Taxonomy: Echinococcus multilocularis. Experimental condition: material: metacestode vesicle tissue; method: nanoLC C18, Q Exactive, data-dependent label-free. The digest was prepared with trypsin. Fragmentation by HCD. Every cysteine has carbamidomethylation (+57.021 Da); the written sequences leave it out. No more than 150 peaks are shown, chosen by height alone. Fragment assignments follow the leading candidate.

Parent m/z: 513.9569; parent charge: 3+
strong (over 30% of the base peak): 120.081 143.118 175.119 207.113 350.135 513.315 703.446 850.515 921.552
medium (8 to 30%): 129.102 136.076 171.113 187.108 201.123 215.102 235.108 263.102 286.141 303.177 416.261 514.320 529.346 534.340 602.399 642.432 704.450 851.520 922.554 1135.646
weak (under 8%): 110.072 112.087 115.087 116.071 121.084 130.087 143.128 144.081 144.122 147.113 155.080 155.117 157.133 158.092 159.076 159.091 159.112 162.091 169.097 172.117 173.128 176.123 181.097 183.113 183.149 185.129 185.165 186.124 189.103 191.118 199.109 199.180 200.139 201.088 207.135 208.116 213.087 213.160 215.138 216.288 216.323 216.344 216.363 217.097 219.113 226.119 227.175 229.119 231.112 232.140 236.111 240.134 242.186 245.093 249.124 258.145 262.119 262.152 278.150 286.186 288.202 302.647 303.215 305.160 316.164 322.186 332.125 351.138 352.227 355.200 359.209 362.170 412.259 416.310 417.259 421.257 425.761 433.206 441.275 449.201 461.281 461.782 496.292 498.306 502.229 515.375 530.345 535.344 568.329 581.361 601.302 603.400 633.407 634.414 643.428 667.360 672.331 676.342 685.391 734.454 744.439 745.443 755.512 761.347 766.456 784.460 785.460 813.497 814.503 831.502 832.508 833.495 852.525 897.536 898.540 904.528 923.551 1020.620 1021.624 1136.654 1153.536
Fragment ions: 143.118: a2; 120.081: imm. F; 207.113: SF-CO internal; 921.552: y8; 350.135: SFD internal; 175.119: y1; 850.515: y7; 703.446: y6; 171.113: b2; 187.108: SV internal; 235.108: SF internal; 602.399: y5; 922.554: y8 iso1; 851.520: y7 iso1; 215.102: DV internal; 263.102: FD internal; 286.141: DVA internal; 201.123: LS internal; 704.450: y6 iso1; 1135.646: y10; 191.118: AF-CO internal; 1020.620: y9; 461.281: y8^2; 1136.654: y10 iso1; 158.092: y1-NH3; 144.122: a2 iso1; 258.145: b3; 351.138: SFD internal iso1; 603.400: y5 iso1; 185.165: VL-CO internal; 217.097: SF-H2O internal; 240.134: b3-H2O; 923.551: y8 iso2; 449.201: SFDV internal; 208.116: SF-CO internal iso1; 219.113: AF internal; 121.084: imm. F iso1; 362.170: FDV internal; 352.227: y6^2; 832.508: y7-H2O; 303.215: y2; 213.160: VL internal; 183.113: LS-H2O internal; 568.329: y10^2; 1021.624: y9 iso1; 833.495: y7-NH3; 502.229: b5-H2O; 672.331: b7-H2O; 176.123: y1 iso1; 904.528: y8-NH3; 425.761: y7^2; 236.111: SF internal iso1; 332.125: SFD-H2O internal; 852.525: y7 iso2; 200.139: y3-NH3^2; 169.097: SV-H2O internal; 231.112: FT-H2O internal; 173.128: LS-CO internal; 112.087: imm. R-NH3; 601.302: b6-H2O; 242.186: LK internal; 172.117: b2 iso1; 249.124: FT internal; 433.206: FDVA internal; 286.186: y2-NH3; 159.112: SV-CO internal; 461.782: y8^2 iso1
What it could be:
1. GLSFDVAFTSVLKR - 99%
Mods: none | Calculated monoisotopic mass: 1538.8457 Da | Mass error: +2.1 ppm | Share of listed intensity explained: 67% | Bonds covered: 10 of 13 | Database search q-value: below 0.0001 | Protein: phosphoglycerate mutase (2,3-diphosphoglycerate-dependent) (EmuJ_000799500, A0A068YDW9) | Position in protein: 50-63 | Measured neutral mass: 1538.849 Da